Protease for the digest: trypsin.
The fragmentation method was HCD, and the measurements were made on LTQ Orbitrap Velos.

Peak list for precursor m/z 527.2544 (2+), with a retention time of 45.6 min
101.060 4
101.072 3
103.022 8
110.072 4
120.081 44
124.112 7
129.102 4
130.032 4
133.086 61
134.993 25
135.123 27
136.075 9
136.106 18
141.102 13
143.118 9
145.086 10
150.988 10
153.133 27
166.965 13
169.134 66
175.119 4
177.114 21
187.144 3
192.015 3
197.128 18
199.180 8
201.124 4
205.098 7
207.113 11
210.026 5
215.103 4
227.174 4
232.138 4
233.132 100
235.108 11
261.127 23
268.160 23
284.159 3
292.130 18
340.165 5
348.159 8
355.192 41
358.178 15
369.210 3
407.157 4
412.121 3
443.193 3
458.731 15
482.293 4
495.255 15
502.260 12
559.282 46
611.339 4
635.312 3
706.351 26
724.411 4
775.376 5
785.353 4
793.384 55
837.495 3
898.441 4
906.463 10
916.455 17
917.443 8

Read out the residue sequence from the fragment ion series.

Neutral mass 1052.494 Da (precursor m/z 527.2544, 2+).

The y ladder begins at 19.018 (water plus a proton) and is read from the C-terminus:
y1 153.133: +134.115 = K(+6.02)
y2 268.160: +115.027 = D
y3 355.192: +87.032 = S
y4 502.260: +147.068 = F
y5 559.282: +57.022 = G
y6 706.351: +147.069 = F
y7 793.384: +87.033 = S
y8 906.463: +113.079 = L/I
Between the last y ion and the whole peptide (MH+): 147.04 = M(+15.99)

With a proton (1.007) as the starting point, the b ladder from the N-terminus reads:
b2 261.127: +260.120 = perhaps L/I + M(+15.99), or P + Y (order unknown)
b3 348.159: +87.032 = S

Match: M[Oxidation]LSFGFSDK[Label:13C(6)], calculated mass 1052.494 Da. The ladders do not distinguish L from I.

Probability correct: 0.99
Peak assignments:
233.132 a2
793.384 y7
559.282 y5
120.081 imm. F
355.192 y3
135.123 y1-18
153.133 y1
706.351 y6
261.127 b2
268.160 y2
197.128 b2-64
292.130 internal SFG
136.106 y1-17
495.255 precursor-64^2
502.260 y4
207.113 internal SF-28
235.108 internal SF
906.463 y8
348.159 b3
205.098 internal FG
775.376 y7-18
201.124 internal LS
407.157 internal GFSD
284.159 b3-64